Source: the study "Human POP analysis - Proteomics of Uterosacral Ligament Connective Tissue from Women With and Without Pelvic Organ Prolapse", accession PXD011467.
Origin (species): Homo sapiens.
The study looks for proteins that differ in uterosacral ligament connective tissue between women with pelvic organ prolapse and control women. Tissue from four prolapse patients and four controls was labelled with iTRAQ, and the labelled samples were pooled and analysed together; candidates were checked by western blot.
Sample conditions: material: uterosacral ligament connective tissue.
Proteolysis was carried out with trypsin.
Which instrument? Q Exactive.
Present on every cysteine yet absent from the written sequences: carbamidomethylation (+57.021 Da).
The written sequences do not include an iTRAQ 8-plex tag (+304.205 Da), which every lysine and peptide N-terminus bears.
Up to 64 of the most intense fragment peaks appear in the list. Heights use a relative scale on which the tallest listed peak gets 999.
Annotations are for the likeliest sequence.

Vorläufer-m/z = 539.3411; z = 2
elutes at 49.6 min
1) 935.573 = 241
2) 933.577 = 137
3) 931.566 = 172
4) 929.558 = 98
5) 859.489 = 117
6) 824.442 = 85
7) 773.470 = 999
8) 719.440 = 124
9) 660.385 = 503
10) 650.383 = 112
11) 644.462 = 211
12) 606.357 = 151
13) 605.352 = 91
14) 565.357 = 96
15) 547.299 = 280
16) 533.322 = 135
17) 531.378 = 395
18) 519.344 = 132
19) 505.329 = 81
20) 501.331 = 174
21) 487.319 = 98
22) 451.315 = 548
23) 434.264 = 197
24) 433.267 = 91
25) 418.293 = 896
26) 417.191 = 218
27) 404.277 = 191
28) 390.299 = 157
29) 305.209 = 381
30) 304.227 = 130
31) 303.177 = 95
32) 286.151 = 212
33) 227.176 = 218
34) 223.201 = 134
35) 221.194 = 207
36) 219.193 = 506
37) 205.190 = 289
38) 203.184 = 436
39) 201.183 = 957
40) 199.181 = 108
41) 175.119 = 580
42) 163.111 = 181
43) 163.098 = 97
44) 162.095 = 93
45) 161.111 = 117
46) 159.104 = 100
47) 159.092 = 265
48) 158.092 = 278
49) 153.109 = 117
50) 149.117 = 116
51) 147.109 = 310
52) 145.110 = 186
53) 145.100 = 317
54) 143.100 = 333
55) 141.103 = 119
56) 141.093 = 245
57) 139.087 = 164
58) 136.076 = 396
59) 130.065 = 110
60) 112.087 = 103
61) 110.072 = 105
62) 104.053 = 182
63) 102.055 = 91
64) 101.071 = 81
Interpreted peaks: 175.119 is y1, 303.177 is y3, 547.299 is y5, 660.385 is y6, 418.293 is b1, 531.378 is b2, 644.462 is b3, 158.092 is y1-NH3, 286.151 is y3-NH3, 417.191 is y4-NH3, 390.299 is a1, 104.053 is immonium M, 112.087 is immonium R-NH3, 305.209 is tag ion
Leading candidate: LLLMGAR
Probability correct: 95%
Next best: none in contention
Molecular formula: C41[13C]7H88N13[15N]O11S; Mass error: -0.6 ppm; Explained intensity: 30%; Backbone bonds with an ion: 5 of 6; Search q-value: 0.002; Protein match: Apolipoprotein B-100 (APOB, P04114); Location: 798-804; Neutral mass: 1076.668 Da; Order taken from the database: G5-A6